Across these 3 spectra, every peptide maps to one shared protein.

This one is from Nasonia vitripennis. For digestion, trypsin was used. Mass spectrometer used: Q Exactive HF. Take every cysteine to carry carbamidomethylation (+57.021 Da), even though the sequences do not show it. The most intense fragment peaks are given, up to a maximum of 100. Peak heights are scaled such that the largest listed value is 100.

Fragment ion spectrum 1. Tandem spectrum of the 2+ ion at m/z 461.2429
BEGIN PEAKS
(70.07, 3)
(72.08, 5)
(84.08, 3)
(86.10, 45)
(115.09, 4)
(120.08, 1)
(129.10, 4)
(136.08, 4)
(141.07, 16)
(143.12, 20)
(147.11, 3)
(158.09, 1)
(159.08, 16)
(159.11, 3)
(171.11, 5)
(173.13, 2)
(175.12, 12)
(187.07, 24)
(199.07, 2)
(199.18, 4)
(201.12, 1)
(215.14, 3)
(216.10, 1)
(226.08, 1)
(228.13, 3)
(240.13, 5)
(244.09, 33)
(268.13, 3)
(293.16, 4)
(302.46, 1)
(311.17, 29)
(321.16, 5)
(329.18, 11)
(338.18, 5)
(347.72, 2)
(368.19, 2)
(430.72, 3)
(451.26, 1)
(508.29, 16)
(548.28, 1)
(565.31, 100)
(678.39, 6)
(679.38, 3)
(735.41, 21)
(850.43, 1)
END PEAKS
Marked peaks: y1 +R (175.12); y2 +Y (338.18); y3 +L (451.26); y4 +G (508.29); y5 +G (565.31); y6 +L (678.39); y7 +G (735.41); b2 +AD (187.07); b3 +G (244.09); y1-NH3 (158.09); y2-NH3 (321.16); y5-NH3 (548.28); b3-H2O (226.08); a2 (159.08); a3 (216.10); GL-CO internal (143.12); GL internal (171.11); GLG internal (228.13); imm. L/I (86.10); imm. Y (136.08)
Likeliest peptide: ADGLGGLYR
Probability: 99%

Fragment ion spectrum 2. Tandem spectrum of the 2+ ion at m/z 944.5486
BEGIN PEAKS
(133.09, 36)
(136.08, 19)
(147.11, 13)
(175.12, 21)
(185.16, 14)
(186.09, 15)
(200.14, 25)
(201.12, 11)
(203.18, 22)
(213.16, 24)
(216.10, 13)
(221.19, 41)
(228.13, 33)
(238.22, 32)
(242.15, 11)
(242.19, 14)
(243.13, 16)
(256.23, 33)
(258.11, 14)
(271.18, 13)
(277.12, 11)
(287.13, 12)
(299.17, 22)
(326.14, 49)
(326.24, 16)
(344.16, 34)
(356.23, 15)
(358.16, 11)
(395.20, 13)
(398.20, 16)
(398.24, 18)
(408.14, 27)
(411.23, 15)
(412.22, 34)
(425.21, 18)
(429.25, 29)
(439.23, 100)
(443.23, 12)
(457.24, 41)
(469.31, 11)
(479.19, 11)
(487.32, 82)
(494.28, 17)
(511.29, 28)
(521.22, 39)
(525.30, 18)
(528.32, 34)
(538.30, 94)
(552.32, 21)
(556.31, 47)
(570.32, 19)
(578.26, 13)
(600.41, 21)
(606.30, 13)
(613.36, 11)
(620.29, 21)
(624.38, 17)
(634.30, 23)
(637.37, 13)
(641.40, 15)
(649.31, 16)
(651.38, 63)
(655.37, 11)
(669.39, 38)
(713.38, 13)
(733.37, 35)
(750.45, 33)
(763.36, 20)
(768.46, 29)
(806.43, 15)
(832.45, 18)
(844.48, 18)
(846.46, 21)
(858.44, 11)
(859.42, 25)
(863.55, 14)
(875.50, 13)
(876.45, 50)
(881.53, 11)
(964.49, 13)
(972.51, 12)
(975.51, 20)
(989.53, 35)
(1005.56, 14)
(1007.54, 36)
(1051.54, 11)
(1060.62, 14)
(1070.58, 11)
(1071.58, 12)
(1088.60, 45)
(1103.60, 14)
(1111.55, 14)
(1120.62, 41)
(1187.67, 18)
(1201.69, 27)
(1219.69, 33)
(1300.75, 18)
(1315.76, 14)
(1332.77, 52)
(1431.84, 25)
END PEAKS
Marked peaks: y4 (487.32); y5 +I (600.41); y7 +DE (844.48); y8 +Y (1007.54); y9 +L (1120.62); y10 +V (1219.69); y11 +L (1332.77); y12 +V (1431.84); b3 +GTG (216.10); b5 +GA (344.16); b6 +L (457.24); b7 +V (556.31); b8 +L (669.39); b9 +V (768.46); b10 +L (881.53); y4-H2O (469.31); y8-H2O (989.53); y9-NH3 (1103.60); y10-H2O (1201.69); y11-NH3 (1315.76); b5-H2O (326.14); b6-H2O (439.23); b7-H2O (538.30); b8-H2O (651.38); b9-H2O (750.45); b10-H2O (863.55); a6 (429.25); a7 (528.32); a8 (641.40); LV-CO internal (185.16); GGA internal (186.09); NL-CO internal (200.14); LV internal (213.16); NL internal (228.13); GAL internal (242.15); IK internal (242.19); EI internal (243.13); TGGA internal (287.13); GGAL internal (299.17); LVL internal (326.24); DEI internal (358.16); YDE internal (408.14); LYDE internal (521.22); imm. Y (136.08)
Likeliest peptide: GTGGALVLVLYDEIKNLL
Probability: 90%

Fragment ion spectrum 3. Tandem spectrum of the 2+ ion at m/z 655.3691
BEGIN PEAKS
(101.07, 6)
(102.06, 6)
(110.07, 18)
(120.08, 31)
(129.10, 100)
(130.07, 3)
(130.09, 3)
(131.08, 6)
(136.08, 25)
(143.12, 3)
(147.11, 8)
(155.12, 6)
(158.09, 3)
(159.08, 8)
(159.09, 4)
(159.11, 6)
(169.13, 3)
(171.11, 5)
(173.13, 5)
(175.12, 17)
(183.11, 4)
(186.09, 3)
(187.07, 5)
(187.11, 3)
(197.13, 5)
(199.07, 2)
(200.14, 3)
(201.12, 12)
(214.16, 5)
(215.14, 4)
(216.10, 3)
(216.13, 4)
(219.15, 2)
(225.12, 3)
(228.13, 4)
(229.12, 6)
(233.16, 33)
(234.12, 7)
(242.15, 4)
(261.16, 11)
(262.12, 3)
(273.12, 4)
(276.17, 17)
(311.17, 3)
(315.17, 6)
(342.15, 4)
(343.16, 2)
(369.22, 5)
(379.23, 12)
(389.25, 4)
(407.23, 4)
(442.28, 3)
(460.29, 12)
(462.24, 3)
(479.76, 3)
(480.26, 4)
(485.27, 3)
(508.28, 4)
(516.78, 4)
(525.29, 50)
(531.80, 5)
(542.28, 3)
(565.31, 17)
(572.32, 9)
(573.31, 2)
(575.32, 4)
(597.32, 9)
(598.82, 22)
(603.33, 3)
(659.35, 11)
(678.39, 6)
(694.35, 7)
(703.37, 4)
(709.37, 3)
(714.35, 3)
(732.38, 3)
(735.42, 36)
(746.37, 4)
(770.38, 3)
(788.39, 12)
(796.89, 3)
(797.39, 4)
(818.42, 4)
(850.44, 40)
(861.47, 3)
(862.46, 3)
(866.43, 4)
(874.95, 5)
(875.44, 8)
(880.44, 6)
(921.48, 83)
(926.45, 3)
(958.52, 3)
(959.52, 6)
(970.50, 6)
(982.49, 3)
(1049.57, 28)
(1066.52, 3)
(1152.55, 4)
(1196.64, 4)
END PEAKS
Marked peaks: y1 +R (175.12); y4 +GLY (508.28); y5 +G (565.31); y6 +L (678.39); y7 +G (735.42); y8 +D (850.44); y9 +A (921.48); y10 +K (1049.57); y10 2+ (525.29); y11 +F (1196.64); y11 2+ (598.82); b2 +IF (261.16); b3 +K (389.25); b4 +A (460.29); b5 +D (575.32); y1-NH3 (158.09); y10-NH3 2+ (516.78); b4-H2O (442.28); a2 (233.16); GL-CO internal (143.12); AD-CO internal (159.08); GL internal (171.11); AD internal (187.07); KA internal (200.14); GLG internal (228.13); FK internal (276.17); KAD internal (315.17); DGLG internal (343.16); FKAD internal (462.24); imm. F (120.08); imm. Y (136.08)
Likeliest peptide: IFKADGLGGLYR
Probability: 99%

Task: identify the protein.
ADP/ATP translocase (100117058, A0A7M7LMK5).

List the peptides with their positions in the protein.
IFKADGLGGLYR (166-177), ADGLGGLYR (169-177), GTGGALVLVLYDEIKNLL (283-300).

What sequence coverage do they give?
30 of 300 residues (10%).